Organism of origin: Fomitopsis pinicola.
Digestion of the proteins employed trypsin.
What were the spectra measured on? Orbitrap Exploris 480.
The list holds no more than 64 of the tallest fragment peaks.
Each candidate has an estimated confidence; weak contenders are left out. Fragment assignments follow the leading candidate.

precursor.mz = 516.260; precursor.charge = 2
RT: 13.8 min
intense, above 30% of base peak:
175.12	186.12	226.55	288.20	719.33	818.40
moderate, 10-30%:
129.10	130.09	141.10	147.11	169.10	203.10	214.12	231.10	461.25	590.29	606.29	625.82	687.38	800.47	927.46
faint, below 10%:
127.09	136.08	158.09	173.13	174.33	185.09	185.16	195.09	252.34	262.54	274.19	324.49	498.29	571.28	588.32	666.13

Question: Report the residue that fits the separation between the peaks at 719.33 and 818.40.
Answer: That is a gap of 99.07, so it matches valine (V) (residue mass 99.07).

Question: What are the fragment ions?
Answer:
mz,ion
186.12,a2
818.40,y7
175.12,y1
719.33,y6
590.29,y5
214.12,b2
461.25,y4
158.09,y1-NH3
571.28,b5

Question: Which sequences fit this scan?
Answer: NVVEEQTGR
Posterior probability: 99%

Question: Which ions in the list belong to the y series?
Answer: y1, y4, y5, y6 and y7.

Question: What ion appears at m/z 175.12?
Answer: m/z 175.12 represents y1, namely the last residue (R), charge 1+.